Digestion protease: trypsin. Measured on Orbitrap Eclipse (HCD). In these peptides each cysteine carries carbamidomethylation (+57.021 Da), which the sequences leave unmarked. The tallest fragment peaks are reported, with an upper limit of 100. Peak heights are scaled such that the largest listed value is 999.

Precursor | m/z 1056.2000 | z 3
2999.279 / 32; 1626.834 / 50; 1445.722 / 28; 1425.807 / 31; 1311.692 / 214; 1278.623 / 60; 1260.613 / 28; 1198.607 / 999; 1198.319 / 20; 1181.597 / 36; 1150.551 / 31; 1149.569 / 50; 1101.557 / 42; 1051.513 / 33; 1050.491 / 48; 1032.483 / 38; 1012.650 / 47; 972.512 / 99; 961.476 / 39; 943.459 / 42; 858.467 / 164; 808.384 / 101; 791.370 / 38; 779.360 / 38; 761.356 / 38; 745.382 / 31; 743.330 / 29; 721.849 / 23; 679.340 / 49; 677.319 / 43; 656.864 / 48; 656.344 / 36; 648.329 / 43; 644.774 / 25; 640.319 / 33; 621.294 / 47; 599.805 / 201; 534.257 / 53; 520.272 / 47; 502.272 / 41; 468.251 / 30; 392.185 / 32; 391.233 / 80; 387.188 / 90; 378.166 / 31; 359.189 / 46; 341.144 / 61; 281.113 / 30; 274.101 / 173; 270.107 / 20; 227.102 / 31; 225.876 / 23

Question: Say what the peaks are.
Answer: 391.233 is y3, 520.272 is y4, 648.329 is y5, 858.467 is y7, 972.512 is y8, 1101.557 is y9, 1198.607 is y10, 599.805 is y10^2, 1311.692 is y11, 656.344 is y11^2, 1626.834 is y14, 274.101 is b3, 387.188 is b4, 534.257 is b5, 621.294 is b6, 779.360 is b8, 1050.491 is b11, 1149.569 is b12, 1278.623 is b13, 502.272 is y4-18, 1181.597 is y10-17, 761.356 is b8-18, 961.476 is b10-18, 1032.483 is b11-18, 1260.613 is b13-18, 359.189 is a4, 227.102 is int(PE), 341.144 is int(PEN), 378.166 is int(YVD), 679.340 is int(PENPLQ)

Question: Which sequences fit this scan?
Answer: SADIFSSASLAVEYVDSLLPENPLQEPFK - confident, 99%

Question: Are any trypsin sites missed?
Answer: Missed cleavages: none.

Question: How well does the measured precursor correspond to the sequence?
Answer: m/z calculated: 1056.1992. Resulting error: +0.8 ppm.